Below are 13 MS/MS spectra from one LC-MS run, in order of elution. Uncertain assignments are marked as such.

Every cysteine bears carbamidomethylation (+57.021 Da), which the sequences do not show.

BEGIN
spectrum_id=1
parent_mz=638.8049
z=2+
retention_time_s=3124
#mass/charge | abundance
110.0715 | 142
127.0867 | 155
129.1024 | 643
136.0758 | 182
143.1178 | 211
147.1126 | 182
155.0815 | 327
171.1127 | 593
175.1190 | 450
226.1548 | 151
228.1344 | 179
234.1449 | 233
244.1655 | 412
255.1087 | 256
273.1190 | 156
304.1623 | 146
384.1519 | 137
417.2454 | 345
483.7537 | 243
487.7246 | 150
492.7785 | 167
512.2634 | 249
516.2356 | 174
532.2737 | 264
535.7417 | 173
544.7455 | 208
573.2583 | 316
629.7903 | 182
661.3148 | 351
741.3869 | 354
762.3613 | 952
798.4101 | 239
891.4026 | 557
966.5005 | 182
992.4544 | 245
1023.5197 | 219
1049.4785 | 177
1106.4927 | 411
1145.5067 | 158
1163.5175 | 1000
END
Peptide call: IGGGTETEDLER
Assignment confidence: very strong
PTMs: none | Observed mass: 1275.595 Da
Identified fragments: 143.12 a2, 171.11 b2, 175.12 y1, 228.13 b3, 273.12 GGGT internal, 304.16 y2, 417.25 y3, 487.72 y8-H2O++, 516.24 y9-H2O++, 532.27 y4, 544.75 y10-H2O++, 573.26 y11-H2O++, 661.31 y5, 762.36 y6, 891.40 y7, 992.45 y8, 1049.48 y9, 1106.49 y10, 1145.51 y11-H2O, 1163.52 y11

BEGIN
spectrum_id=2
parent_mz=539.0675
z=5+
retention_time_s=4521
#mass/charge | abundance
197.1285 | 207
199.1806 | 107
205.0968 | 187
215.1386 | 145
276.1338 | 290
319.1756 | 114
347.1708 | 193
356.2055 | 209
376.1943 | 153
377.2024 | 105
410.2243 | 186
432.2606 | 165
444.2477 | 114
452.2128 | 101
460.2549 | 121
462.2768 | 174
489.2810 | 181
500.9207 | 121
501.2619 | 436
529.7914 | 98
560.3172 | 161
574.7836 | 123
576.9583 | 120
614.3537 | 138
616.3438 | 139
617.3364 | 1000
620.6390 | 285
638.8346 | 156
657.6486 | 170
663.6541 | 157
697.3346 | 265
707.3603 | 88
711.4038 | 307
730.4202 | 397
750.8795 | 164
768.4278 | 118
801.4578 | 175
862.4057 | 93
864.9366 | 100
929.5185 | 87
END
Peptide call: ELSSALTEMDISHKVDDSSGSIGRR isolated at M+1
Assignment confidence: strong
PTMs: none | Observed mass: 2690.301 Da (M+1 peak)
Identified fragments: 215.14 a2, 410.22 y8++, 500.92 y14+++, 574.78 y11++, 576.96 y16+++, 620.64 y17+++, 638.83 y12++, 663.65 y18+++, 697.33 y19+++, 707.36 y13++, 750.88 y14++, 864.94 y16++

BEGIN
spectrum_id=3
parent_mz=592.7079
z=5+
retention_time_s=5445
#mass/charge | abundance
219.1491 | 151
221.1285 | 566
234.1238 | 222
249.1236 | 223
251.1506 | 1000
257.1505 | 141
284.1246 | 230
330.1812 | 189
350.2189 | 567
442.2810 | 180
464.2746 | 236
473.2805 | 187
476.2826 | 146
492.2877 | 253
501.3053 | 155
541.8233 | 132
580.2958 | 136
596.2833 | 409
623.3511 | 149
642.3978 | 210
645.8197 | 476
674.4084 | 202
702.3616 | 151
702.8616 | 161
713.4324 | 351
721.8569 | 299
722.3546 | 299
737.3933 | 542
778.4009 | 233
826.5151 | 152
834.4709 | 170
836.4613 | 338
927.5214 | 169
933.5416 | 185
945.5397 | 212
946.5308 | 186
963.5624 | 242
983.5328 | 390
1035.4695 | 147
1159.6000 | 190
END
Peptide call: FHKEPFPLYPGEILVGVTDEKDYHK isolated at M+1
Assignment confidence: strong
PTMs: none | Observed mass: 2958.503 Da (M+1 peak)
Identified fragments: 580.30 b9++, 596.28 y10++, 645.82 y11++, 702.36 y12++, 702.86 y12++ iso1, 721.86 b12++, 722.35 b12++ iso1, 778.40 b13++, 1035.47 y8, 1159.60 b9

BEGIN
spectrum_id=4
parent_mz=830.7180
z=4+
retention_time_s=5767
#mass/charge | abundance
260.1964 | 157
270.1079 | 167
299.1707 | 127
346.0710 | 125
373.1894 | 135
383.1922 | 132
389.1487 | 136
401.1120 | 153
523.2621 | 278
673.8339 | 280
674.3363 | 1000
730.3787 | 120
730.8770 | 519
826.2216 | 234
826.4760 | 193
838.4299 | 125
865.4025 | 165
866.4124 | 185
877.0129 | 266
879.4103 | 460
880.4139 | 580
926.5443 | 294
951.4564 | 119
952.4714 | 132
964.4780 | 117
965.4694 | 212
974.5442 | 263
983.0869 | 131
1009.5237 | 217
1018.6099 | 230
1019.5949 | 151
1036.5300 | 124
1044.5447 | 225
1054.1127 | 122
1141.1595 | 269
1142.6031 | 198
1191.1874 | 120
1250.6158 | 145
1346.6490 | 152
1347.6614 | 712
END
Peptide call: QAVVDKNPSVSSAALVSSLHLLKPNFDVVKR isolated at M+1
Assignment confidence: moderate
Other contenders: QAVVDKN[+0.9840]PSVSSAALVSSLHLLKPNFDVVKR [very weak]
Either deamidation, or the instrument picked a heavier isotope.
Observed mass: 3318.843 Da (M+1 peak)
Identified fragments (top candidate): 299.17 b3, 826.22 parent-NH3++++, 826.48 parent-NH3++++ iso1, 877.01 y15++, 926.54 y16++, 974.54 y8, 983.09 y17++, 1018.61 y18++, 1054.11 y19++, 1141.16 y21++

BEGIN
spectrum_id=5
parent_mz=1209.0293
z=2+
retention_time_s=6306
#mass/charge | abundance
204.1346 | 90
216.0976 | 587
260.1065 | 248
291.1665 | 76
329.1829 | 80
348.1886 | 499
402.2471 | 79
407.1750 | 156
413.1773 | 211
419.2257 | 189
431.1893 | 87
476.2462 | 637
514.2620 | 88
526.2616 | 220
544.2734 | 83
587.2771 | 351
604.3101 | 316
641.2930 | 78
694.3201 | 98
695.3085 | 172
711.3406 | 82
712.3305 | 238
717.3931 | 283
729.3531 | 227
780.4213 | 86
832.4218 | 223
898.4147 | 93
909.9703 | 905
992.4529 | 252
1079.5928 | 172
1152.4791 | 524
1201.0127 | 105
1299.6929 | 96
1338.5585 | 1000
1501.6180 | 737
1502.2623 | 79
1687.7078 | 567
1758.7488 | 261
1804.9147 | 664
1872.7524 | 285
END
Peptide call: SQNTLNAWYWCCDIQGAGSGK isolated at M+1
Assignment confidence: very strong
PTMs: only the fixed ones | Observed mass: 2416.044 Da (M+1 peak)
Identified fragments: 204.13 y2, 216.10 b2, 291.17 y3, 329.18 NTL internal, 348.19 y4, 413.18 b4-H2O, 419.23 y5, 431.19 b4, 476.25 y6, 526.26 b5-H2O, 544.27 b5, 587.28 y7-NH3, 604.31 y7, 641.29 b6-NH3, 711.34 b7-H2O, 712.33 b7-NH3, 717.39 y8, 729.35 b7, 832.42 y9, 898.41 b8-NH3, 992.45 y10, 1152.48 y11, 1338.56 y12, 1501.62 y13, 1687.71 y14, 1758.75 y15

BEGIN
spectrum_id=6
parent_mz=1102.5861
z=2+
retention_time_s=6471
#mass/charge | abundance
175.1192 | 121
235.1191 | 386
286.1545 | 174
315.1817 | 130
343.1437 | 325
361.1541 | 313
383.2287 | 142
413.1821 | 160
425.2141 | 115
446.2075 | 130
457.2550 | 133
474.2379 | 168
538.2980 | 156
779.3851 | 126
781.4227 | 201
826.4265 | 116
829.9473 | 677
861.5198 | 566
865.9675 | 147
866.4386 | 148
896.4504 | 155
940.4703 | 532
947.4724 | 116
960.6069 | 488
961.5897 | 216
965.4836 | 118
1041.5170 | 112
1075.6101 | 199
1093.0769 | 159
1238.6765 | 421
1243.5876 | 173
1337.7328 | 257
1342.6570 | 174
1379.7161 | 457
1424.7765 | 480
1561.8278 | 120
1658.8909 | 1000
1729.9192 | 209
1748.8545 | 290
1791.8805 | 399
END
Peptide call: VTCIAPHSVYDVPLILSYR isolated at M+1
Assignment confidence: very strong
PTMs: only the fixed ones | Observed mass: 2203.158 Da (M+1 peak)
Identified fragments: 175.12 y1, 235.12 PH internal, 343.14 b3-H2O, 361.15 b3, 425.21 y3, 446.21 TCIA internal, 474.24 b4, 538.30 y4, 779.39 b7, 781.42 y13++, 829.95 y14++, 861.52 y7, 947.47 b9-H2O, 965.48 b9, 1075.61 y9, 1093.08 parent-H2O++, 1238.68 y10, 1243.59 b11, 1342.66 b12, 1424.78 y12, 1561.83 y13, 1658.89 y14, 1729.92 y15

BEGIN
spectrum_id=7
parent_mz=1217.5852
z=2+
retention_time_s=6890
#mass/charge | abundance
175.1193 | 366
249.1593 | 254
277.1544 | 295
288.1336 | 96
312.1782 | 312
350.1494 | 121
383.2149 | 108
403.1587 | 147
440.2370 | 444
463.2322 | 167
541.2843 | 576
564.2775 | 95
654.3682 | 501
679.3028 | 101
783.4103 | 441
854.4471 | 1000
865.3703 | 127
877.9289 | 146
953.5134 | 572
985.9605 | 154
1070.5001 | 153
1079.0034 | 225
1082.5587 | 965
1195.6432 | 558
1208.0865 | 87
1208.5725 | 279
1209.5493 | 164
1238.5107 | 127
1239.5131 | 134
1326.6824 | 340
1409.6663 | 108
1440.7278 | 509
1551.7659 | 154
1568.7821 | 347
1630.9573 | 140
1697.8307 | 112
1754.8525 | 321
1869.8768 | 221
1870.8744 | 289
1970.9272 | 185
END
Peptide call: IYWTDGEQNMIEVAELTGAHR isolated at M+1
Assignment confidence: very strong
PTMs: none | Observed mass: 2433.156 Da (M+1 peak)
Identified fragments: 175.12 y1, 249.16 a2, 277.15 b2, 288.13 WT internal, 312.18 y2, 350.15 YW internal, 383.21 y3, 403.16 WTD internal, 440.24 y4, 463.23 b3, 541.28 y5, 564.28 b4, 654.37 y6, 679.30 b5, 783.41 y7, 854.45 y8, 865.37 b7, 877.93 y16++, 953.51 y9, 985.96 y18++, 1070.50 y19-NH3++, 1079.00 y19++, 1082.56 y10, 1195.64 y11, 1208.57 parent-NH3++, 1238.51 b10, 1239.51 b10 iso1, 1326.68 y12, 1440.73 y13, 1551.77 y14-NH3, 1568.78 y14, 1697.83 y15, 1754.85 y16, 1869.88 y17, 1870.87 y17 iso1, 1970.93 y18

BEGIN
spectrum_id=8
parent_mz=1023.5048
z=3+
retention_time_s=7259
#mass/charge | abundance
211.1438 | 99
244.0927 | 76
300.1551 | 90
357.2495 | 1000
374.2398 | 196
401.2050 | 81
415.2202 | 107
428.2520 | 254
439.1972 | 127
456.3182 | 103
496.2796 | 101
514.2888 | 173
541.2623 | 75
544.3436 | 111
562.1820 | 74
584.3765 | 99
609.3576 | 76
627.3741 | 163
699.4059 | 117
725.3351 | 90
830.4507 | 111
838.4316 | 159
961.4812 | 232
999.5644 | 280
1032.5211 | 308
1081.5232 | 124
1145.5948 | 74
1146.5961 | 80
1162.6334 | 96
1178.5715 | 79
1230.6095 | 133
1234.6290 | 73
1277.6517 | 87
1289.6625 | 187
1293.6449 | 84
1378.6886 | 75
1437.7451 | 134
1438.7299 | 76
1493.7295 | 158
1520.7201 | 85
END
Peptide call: LTAEVLGSNGSSSLASACAGSLAMMDAGVPIK isolated at M+3
Assignment confidence: moderate
Other contenders: LTAEVLGSN[+0.9840]GSSSLASACAGSLAMMDAGVPIK isolated at M+2 [very weak]
Either deamidation, or the instrument picked a heavier isotope.
Observed mass: 3067.493 Da (M+3 peak)
Identified fragments (top candidate): 211.14 PI internal, 244.09 DAG internal, 300.16 AEV internal, 357.25 y3, 401.21 TAEV internal, 415.22 b4, 456.32 y4, 496.28 b5-H2O, 514.29 b5, 584.38 y6, 609.36 b6-H2O, 627.37 b6, 699.41 y7, 830.45 y8, 961.48 y9, 1032.52 y10, 1145.59 y11, 1146.60 y11 iso1, 1289.66 y13, 1520.72 y15

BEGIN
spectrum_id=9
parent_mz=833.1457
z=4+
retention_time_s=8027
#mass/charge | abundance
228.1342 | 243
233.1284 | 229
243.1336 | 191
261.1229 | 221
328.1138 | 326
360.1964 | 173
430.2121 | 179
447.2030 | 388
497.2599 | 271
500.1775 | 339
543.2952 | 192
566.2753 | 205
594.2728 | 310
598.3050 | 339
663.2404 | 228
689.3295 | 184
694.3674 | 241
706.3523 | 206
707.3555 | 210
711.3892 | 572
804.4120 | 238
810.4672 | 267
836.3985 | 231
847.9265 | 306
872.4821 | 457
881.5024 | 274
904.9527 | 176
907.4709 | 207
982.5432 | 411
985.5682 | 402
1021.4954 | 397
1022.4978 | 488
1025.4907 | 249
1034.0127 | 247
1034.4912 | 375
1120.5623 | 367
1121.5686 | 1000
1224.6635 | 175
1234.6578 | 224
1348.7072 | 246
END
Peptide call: LEPYWFPDDVGSNNSGYYELTAVLTHQGR isolated at M+1
Assignment confidence: moderate
Other contenders: LEPYWFPDDVGSN[+0.9840]NSGYYELTAVLTHQGR [very weak]
Either deamidation, or the instrument picked a heavier isotope.
Observed mass: 3328.554 Da (M+1 peak)
Identified fragments (top candidate): 243.13 b2, 328.11 PDD internal, 360.20 y3, 447.20 PYW internal, 497.26 y4, 594.27 PYWF internal, 598.31 y5, 689.33 b5, 694.37 y12++, 711.39 y6, 804.41 y14++, 810.47 y7, 836.40 b6, 847.93 y15++, 881.50 y8, 904.95 y16++, 982.54 y9, 1025.49 y19-NH3++, 1034.01 y19++, 1224.66 y11

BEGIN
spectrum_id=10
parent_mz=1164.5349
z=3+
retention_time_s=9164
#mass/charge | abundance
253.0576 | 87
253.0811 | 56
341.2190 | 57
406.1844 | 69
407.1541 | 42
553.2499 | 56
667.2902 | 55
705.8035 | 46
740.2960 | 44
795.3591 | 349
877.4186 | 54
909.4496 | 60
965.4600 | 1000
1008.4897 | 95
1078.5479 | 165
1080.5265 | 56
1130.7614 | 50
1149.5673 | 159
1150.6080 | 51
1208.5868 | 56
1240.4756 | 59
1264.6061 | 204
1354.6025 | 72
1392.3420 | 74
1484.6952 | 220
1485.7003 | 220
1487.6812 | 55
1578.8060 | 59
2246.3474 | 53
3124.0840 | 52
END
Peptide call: VSAMCGMTSSDLLGVM[+15.9949]ANYGYDAIGIQNFCAR isolated at M+3
Assignment confidence: weak
Other contenders: VSAM[+15.9949]CGMTSSDLLGVMANYGYDAIGIQNFCAR isolated at M+3 [very weak]; VSAMCGM[+15.9949]TSSDLLGVMANYGYDAIGIQNFCAR isolated at M+3 [very weak]
The fragments leave the site open.
Observed mass: 3490.583 Da (M+3 peak)
Identified fragments (top candidate): 406.18 y3, 407.15 GYDA internal, 553.25 y4, 667.29 y5, 795.36 y6, 965.46 y8, 1078.55 y9, 1149.57 y10, 1264.61 y11, 1484.70 y13, 1485.70 y13 iso1

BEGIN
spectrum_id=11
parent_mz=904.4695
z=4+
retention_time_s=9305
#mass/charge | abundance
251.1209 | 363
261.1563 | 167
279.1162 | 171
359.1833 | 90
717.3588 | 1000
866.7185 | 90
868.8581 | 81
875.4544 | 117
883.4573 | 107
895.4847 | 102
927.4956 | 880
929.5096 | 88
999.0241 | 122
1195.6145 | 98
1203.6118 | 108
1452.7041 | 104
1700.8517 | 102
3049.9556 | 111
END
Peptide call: MFLNSFVDKLIINELNKYGDQGFPLPMIDGGK isolated at M+1
Assignment confidence: weak
Observed mass: 3613.849 Da (M+1 peak)
Identified fragments: 251.12 a2, 261.16 y3, 279.12 b2, 359.18 y7++, 717.36 y7, 927.50 y9, 1195.61 b10

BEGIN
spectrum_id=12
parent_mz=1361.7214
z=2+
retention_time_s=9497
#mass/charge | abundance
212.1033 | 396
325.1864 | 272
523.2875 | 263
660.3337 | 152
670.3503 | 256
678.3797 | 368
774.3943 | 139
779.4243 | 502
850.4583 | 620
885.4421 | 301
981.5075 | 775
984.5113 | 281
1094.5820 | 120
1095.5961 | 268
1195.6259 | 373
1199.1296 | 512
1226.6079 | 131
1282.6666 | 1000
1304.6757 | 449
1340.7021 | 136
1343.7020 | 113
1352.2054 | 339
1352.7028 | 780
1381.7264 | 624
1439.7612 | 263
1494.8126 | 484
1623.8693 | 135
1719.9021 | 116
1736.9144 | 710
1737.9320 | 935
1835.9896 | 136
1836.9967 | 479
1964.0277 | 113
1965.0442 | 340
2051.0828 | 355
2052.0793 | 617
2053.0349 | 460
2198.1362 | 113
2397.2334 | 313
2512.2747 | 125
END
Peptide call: IPNPTFSQVNQLVSTIMATSTTTLR isolated at M+2
Assignment confidence: very strong
PTMs: none | Observed mass: 2721.428 Da (M+2 peak)
Identified fragments: 212.10 PN internal, 325.19 b3, 523.29 b5, 660.33 PTFSQV internal, 670.35 b6, 678.38 y6, 779.42 y7, 850.46 y8, 885.44 b8, 981.51 y9, 984.51 b9, 1094.58 y10, 1195.63 y11, 1226.61 b11, 1282.67 y12, 1352.21 parent-NH3++, 1352.70 parent-NH3++ iso1, 1381.73 y13, 1494.81 y14, 1719.90 y16-NH3, 1736.91 y16, 1737.93 y16 iso1, 1835.99 y17, 1837.00 y17 iso1, 1964.03 y18, 1965.04 y18 iso1, 2051.08 y19, 2052.08 y19 iso1, 2198.14 y20

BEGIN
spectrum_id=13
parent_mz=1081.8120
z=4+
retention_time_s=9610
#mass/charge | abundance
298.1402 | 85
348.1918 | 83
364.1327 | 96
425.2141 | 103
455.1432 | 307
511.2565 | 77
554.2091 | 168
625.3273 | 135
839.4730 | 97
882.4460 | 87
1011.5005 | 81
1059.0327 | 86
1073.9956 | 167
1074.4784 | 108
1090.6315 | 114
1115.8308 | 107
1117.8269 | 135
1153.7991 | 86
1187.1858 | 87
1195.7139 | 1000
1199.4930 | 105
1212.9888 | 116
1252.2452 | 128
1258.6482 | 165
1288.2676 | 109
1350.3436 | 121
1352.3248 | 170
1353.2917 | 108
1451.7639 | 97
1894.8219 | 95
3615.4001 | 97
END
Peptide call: MCYVMPEAMTFEEGAAIPITYLTAHLILFHLGNLGLRK isolated at M+3
Assignment confidence: weak
Observed mass: 4323.219 Da (M+3 peak)
Identified fragments: 298.14 PEA internal, 455.14 b3, 554.21 b4, 1090.63 y19++, 1187.19 y21-NH3++, 1195.71 y21++, 1212.99 y33+++, 1252.25 y22++

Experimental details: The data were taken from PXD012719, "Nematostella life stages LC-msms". This sample is of Nematostella vectensis origin. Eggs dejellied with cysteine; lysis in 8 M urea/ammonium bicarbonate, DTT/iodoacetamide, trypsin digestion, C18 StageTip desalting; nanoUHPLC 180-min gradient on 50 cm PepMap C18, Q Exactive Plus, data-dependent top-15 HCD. The peptides result from digestion with trypsin. Fragmentation = HCD.